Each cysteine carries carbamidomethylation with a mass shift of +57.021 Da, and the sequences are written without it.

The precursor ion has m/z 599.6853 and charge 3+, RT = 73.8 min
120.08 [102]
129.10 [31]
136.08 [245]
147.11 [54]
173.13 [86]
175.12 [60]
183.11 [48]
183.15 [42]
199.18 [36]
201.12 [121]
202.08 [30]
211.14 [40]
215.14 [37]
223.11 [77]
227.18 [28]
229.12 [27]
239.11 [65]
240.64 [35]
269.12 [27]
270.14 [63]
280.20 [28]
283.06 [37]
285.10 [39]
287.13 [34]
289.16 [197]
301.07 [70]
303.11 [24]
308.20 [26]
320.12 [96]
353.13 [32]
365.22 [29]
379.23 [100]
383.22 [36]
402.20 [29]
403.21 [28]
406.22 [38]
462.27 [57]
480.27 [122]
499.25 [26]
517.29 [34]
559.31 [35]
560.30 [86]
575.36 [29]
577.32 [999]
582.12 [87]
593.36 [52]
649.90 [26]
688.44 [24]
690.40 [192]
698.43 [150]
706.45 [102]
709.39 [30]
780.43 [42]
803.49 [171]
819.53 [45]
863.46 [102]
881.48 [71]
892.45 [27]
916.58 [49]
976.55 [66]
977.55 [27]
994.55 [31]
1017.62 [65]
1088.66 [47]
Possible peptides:
* LSSNPPLATILIPPHAR (prob. 99%)
Mods: none
Monoisotopic mass: 1796.0309 Da
Precursor mass error: +1.8 ppm
Share of listed intensity explained: 69%
Cleavages seen: 12 of 16
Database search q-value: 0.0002
Protein match: Glycogen synthase kinase-3 beta (GSK3B, P49841)
Position in protein: 367-383
Specificity: one end was not made by the enzyme
Peak labels: a2 = 173.13 | y1 = 175.12 | b2-H2O = 183.11 | internal PL-CO = 183.15 | internal IL-CO = 199.18 | b2 = 201.12 | internal SN = 202.08 | internal PL = 211.14 | internal TI = 215.14 | internal IL = 227.18 | y4++ = 240.64 | b3-H2O = 270.14 | y5++ = 289.16 | internal PPL = 308.20 | internal PPLA = 379.23 | y3 = 383.22 | b4 = 402.20 | internal PPHA = 403.21 | y4 = 480.27 | b5 = 499.25 | y5-NH3 = 560.30 | y5 = 577.32 | internal PPLATI = 593.36 | y12++ = 649.90 | y6 = 690.40 | y13++ = 698.43 | b7 = 709.39 | b8 = 780.43 | y7 = 803.49 | b9-H2O = 863.46 | b9 = 881.48 | y8 = 916.58 | b10-H2O = 976.55 | b10 = 994.55 | y9 = 1017.62 | y10 = 1088.66

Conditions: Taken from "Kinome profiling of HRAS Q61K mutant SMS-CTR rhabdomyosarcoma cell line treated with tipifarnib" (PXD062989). Sample from Homo sapiens. Sample details: strain: SMS-CTR; material: rhabdomyosarcoma cell line; genotype: HRAS Q61K mutant; extract: multiplexed kinase inhibitor bead enrichment. Enzymatic digestion was performed using trypsin. The fragmentation method was HCD, and the measurements were made on Q Exactive HF.